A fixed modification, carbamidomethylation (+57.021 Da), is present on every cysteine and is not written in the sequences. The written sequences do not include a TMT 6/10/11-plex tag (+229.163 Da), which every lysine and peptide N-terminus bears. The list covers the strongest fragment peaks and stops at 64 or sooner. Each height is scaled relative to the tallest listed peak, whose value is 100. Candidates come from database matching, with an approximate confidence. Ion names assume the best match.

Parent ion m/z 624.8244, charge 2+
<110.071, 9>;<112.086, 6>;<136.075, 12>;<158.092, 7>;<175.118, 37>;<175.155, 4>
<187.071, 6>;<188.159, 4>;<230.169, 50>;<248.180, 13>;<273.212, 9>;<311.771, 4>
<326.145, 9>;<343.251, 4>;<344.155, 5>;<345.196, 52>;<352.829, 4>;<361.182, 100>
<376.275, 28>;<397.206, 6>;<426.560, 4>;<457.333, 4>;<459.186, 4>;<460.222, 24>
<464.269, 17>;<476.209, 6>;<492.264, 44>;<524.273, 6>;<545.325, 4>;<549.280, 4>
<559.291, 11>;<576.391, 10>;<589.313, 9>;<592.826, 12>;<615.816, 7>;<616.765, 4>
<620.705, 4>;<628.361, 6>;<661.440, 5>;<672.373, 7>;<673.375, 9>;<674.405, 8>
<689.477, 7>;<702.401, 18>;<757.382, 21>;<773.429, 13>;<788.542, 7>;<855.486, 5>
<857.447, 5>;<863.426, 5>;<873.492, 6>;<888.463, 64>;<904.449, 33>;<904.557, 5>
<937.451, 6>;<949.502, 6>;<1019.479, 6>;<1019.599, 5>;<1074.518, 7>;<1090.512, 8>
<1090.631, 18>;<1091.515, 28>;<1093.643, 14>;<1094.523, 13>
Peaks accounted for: 112.086 Imm-R-NH3; 158.092 y1-NH3; 175.118 y1; 187.071 int. AN[+0.9840]; 230.169 intact tag; 344.155 y3-NH3; 345.196 b1; 361.182 y3; 397.206 int. PIAN[+0.9840]; 459.186 y4-NH3; 464.269 a2; 476.209 y4; 492.264 b2; 589.313 b3; 615.816 precursor-H2O^2; 674.405 a4; 702.401 b4; 757.382 y7; 773.429 b5; 888.463 b6; 904.449 y8; 1074.518 b8
Best candidate: DFPIAN[+0.9840]GER
Reliability: 99%
Molecular formula: C52[13C]4H86N13[15N]O18 | Calculated mass: 1247.6349 Da | Error: -0.5 ppm | Intensity explained: 59% | Bonds covered: 7 of 8 | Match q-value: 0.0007 | Measured neutral mass: 1247.634 Da | Residues whose order the peaks leave open: G7-E8

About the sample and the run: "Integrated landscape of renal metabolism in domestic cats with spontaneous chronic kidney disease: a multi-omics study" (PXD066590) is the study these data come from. Species sampled: Felis catus. Sample conditions: material: kidney cortex. The digestion used trypsin. These spectra were measured on Orbitrap Fusion Lumos.